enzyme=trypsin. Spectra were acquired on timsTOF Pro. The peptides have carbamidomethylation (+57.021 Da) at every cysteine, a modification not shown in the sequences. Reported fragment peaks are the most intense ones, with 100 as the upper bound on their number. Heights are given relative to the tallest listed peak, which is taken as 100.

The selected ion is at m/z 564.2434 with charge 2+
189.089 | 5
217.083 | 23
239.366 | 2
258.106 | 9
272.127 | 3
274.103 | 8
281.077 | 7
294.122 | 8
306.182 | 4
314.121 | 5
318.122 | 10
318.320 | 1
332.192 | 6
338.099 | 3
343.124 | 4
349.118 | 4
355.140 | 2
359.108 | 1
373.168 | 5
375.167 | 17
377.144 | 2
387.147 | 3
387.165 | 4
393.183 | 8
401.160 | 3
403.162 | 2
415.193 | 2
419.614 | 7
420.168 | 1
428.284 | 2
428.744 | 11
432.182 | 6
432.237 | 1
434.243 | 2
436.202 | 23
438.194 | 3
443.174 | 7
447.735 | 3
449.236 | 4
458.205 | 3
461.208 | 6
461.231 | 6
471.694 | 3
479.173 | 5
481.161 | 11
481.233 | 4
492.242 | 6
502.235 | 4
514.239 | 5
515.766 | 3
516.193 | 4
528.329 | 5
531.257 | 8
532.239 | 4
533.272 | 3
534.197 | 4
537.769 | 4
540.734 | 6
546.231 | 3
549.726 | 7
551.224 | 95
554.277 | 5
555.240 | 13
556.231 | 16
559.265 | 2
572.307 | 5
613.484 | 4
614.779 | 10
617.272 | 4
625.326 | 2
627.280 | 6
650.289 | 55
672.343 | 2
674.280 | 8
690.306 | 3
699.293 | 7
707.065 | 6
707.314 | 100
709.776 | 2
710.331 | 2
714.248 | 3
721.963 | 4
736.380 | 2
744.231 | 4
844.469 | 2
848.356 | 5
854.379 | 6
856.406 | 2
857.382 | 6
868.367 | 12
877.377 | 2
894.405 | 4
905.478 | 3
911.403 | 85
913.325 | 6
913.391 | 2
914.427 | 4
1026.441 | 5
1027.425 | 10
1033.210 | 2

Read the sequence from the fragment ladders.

The precursor's neutral mass is 1126.472 Da, given m/z 564.2434 and charge 2+.

Take water plus a proton (19.018) as the start and read the y series from the C-terminus:
y? 436.202: +417.184 = an unread stretch
y? 551.224: +115.022 = D
y? 650.289: +99.065 = V
y? 707.314: +57.025 = G
y? 854.379: +147.065 = F
y? 911.403: +57.024 = G
y? 1026.441: +115.038 = D
Final y -> MH+: 101.04 = T

b ladder, starting at 1.007 for a proton, read from the N-terminus:
b2 217.083: +216.076 = a gap (could be D + T, or E + S, in either order)
b3 274.103: +57.020 = G

The steps fix TDGFGVD{417.184}, where a mass stands for residues that they leave open.

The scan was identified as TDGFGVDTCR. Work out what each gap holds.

TC[+57.0215]R accounts for the 417.184 gap (calc. 417.179).
Its calculated mass is 1126.471 Da, and the precursor gives 1126.472.

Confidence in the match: 0.99
Peak labels: 707.314 y6, 551.224 y4, 911.403 y8, 650.289 y5, 436.202 y3, 217.083 b2, 555.240 parent-H2O 2+, 318.122 y2-NH3, 274.103 b3, 674.280 b7-H2O, 854.379 y7, 189.089 a2, 1026.441 y9, 534.197 y4-NH3, 377.144 int DGFG, 403.162 b4-H2O